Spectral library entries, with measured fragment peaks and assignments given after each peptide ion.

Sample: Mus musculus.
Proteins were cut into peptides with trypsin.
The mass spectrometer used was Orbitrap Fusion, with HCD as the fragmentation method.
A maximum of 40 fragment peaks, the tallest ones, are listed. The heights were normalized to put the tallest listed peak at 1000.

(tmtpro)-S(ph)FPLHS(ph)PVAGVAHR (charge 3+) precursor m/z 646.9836
110.071, 990 = immonium H / 169.134, 68 / 175.119, 320 = y(1)+ /
207.088, 176 / 250.653, 68 / 305.065, 78 = internal HS(ph) /
309.682, 68 / 374.236, 136 / 420.756, 107 /
434.755, 91 = b(5)-H3PO4++ / 469.265, 342 / 478.270, 97 /
483.743, 68 = b(5)++ / 487.176, 75 / 493.311, 77 /
506.775, 445 = y(10)-H3PO4++ / 518.251, 145 = b(6)-H3PO4++ / 521.304, 557 = b(2)-H3PO4+ /
539.306, 233 = y(5)+ / 555.765, 86 = y(10)++ / 575.994, 83 /
581.664, 708 / 587.668, 151 / 610.343, 320 = y(6)+ /
611.842, 95 = y(12)-H3PO4++ / 614.324, 108 = parent-H3PO4+++ / 618.359, 90 = b(3)-H3PO4+ /
703.445, 201 / 709.410, 83 = y(7)+ / 731.441, 554 = b(4)-H3PO4+ /
767.634, 115 / 789.438, 63 = y(8)-NH3+ / 791.925, 88 /
793.932, 91 / 806.463, 1000 = y(8)+ / 829.418, 123 = b(4)+ /
875.485, 305 = y(9)-H3PO4+ / 893.498, 115 / 903.483, 112 /
1012.546, 146 = y(10)-H3PO4+
Estimated confidence: 0.99

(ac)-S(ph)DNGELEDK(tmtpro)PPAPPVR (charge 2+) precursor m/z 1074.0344
113.949, 46 / 175.119, 93 = y(1)+ / 191.936, 51 /
230.171, 54 / 233.181, 50 / 250.696, 52 /
305.214, 75 = tag ion / 341.110, 51 = b(3)-H3PO4+ / 388.287, 88 /
398.132, 70 = b(4)-H3PO4+ / 451.267, 72 = y(4)-NH3+ / 468.293, 220 = y(4)+ /
491.363, 58 / 527.175, 78 = b(5)-H3PO4+ / 583.372, 322 = y(8)++ /
640.889, 51 = y(9)++ / 716.410, 58 = y(7)-NH3+ / 733.436, 347 = y(7)+ /
760.935, 52 / 761.955, 45 = y(11)++ / 762.452, 71 = y(11)++ isotope /
767.782, 56 / 912.004, 135 = y(14)++ / 967.514, 50 /
976.007, 120 / 986.013, 45 / 1016.525, 109 /
1025.032, 532 = parent-H3PO4++ / 1025.534, 1000 = parent-H3PO4++ isotope / 1034.538, 72 /
1165.736, 60 = y(8)+ / 1280.763, 52 = y(9)+ / 1316.626, 116 = b(9)-H3PO4+ /
1325.473, 49 / 1409.800, 60 = y(10)+ / 1582.771, 50 /
1871.896, 44 / 1888.919, 114 / 1892.933, 94 /
1893.934, 129
Estimated confidence: 0.90

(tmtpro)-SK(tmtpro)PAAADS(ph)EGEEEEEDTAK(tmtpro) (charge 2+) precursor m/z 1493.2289
138.055, 417 / 160.528, 111 / 168.066, 172 /
186.076, 190 / 191.919, 145 / 204.087, 517 /
228.922, 133 / 230.170, 228 / 233.181, 141 /
250.663, 176 / 305.215, 195 = tag ion / 388.288, 150 /
392.247, 161 = b(1)+ / 451.320, 438 = y(1)+ / 487.067, 130 /
491.330, 133 / 522.359, 170 = y(2)+ / 623.406, 473 = y(3)+ /
738.433, 201 = y(4)+ / 761.053, 166 / 767.680, 248 /
796.556, 137 = a(2)+ / 806.539, 118 = b(2)-H2O+ / 824.550, 557 = b(2)+ /
867.478, 119 = y(5)+ / 992.638, 171 = b(4)+ / 1063.675, 160 = b(5)+ /
1133.551, 109 / 1134.709, 144 = b(6)+ / 1249.754, 257 = b(7)+ /
1318.768, 125 = b(8)-H3PO4+ / 1325.247, 119 / 1435.234, 199 /
1444.240, 1000 = parent-H3PO4++ / 1453.248, 130 / 1453.738, 261 /
2064.919, 121 / 2981.515, 333 / 3043.922, 660 /
3044.716, 104
Estimated confidence: 0.99

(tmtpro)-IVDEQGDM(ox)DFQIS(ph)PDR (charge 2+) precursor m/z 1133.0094
122.852, 167 / 122.859, 102 / 144.246, 102 /
144.252, 133 / 151.672, 142 / 175.119, 322 = y(1)+ /
191.953, 142 / 191.964, 272 / 228.917, 216 /
250.716, 156 / 250.732, 126 / 387.200, 429 = y(3)+ /
390.304, 179 = a(1)+ / 418.300, 377 = b(1)+ / 451.322, 125 /
487.038, 197 / 487.117, 104 / 491.436, 271 /
517.366, 130 = b(2)+ / 632.398, 218 = b(3)+ / 725.342, 97 /
761.043, 241 / 767.796, 247 / 767.889, 175 /
776.486, 225 / 844.434, 343 = y(7)-H3PO4+ / 1042.485, 123 /
1043.018, 110 / 1052.019, 1000 / 1061.019, 125 /
1061.535, 377 = b(7)+ / 1084.018, 309 = parent-H3PO4++ / 1278.547, 122 = y(11)-H3PO4+ /
1325.731, 155 / 1347.555, 108 / 1352.963, 99 /
1411.986, 132 / 1472.644, 134 / 1669.060, 101 /
1945.906, 106
Estimated confidence: 0.99